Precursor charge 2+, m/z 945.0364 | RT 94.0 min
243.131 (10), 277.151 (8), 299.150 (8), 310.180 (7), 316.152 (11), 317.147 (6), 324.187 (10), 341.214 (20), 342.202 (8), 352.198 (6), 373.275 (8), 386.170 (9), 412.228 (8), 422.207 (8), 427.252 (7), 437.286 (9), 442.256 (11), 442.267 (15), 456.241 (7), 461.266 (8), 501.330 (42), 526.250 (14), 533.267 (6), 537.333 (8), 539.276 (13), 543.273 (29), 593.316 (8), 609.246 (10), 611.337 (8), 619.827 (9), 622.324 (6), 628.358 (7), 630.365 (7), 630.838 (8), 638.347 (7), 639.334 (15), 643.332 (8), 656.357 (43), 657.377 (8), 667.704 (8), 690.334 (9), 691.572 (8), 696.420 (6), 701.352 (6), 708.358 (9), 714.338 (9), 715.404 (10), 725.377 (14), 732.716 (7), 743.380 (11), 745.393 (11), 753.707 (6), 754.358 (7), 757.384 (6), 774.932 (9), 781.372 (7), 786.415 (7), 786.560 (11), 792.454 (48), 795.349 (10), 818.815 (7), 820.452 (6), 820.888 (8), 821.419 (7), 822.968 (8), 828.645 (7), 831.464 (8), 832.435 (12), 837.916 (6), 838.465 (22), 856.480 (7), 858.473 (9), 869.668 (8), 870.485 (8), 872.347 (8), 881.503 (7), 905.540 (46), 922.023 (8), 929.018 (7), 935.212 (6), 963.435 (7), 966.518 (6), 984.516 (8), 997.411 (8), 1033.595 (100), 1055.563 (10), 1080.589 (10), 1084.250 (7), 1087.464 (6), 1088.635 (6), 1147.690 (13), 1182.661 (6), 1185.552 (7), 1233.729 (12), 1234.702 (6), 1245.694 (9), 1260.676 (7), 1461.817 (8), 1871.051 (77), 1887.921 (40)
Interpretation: QVLSDLSIQIYQQLIK
Confidence in the match: very strong, 99%
Formula: C86H145N21O26 | Precursor mass error: -4.6 ppm | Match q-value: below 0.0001 | Source protein: Unconventional myosin-Vb (MYO5B, A0A3Q1MKF2) | Measured neutral mass: 1888.058 Da
Peak annotations: 277.151 -> internal-IY, 324.187 -> b3-NH3, 341.214 -> b3, 373.275 -> y3, 501.330 -> y4, 526.250 -> b5-NH3, 533.267 -> internal-QIYQ, 543.273 -> b5, 628.358 -> a6, 638.347 -> b6-H2O, 639.334 -> b6-NH3, 656.357 -> b6, 725.377 -> b7-H2O, 743.380 -> b7, 774.932 -> y13++, 792.454 -> y6, 822.968 -> y14-NH3++, 831.464 -> y14++, 838.465 -> b8-H2O, 856.480 -> b8, 905.540 -> y7, 966.518 -> b9-H2O, 984.516 -> b9, 1033.595 -> y8, 1080.589 -> b10-NH3, 1233.729 -> y10, 1260.676 -> b11, 1461.817 -> y12

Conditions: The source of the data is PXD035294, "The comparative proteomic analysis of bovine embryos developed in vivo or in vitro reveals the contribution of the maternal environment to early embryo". Sample species: Bos taurus. Peptides were generated by digestion with trypsin. MS used: timsTOF.